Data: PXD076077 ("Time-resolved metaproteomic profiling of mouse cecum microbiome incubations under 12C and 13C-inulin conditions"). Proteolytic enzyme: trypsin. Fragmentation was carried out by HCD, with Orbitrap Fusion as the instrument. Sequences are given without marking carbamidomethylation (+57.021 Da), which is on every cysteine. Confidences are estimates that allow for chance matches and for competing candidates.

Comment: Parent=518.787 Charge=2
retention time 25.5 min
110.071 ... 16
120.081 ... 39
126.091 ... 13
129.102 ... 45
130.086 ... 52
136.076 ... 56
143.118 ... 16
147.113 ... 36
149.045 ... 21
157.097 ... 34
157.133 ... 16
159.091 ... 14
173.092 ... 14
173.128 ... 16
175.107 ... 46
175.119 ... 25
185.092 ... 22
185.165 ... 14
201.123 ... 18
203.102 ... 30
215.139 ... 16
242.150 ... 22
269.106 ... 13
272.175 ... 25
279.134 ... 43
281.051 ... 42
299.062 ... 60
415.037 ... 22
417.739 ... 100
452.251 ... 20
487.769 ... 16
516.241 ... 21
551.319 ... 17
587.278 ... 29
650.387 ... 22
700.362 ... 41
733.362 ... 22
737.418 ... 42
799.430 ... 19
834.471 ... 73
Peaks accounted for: {"147.113": "y1 +K", "452.251": "y4 +AFS", "551.319": "y5 +V", "650.387": "y6 +V", "737.418": "y7 +S", "834.471": "y8 +P", "417.739": "y8++", "203.102": "b2 +TT", "129.102": "y1-H2O", "130.086": "y1-NH3", "185.092": "b2-H2O", "175.107": "a2", "120.081": "immonium F"}
Hits: {"TTPSVVAFSK": "99%"}
PTMs: none | Formula: C47H77N11O15 | Calculated monoisotopic mass: 1035.5601 Da | Intensity explained: 45% | Measured neutral mass: 1035.559 Da | Order not shown by the fragments: A7-S9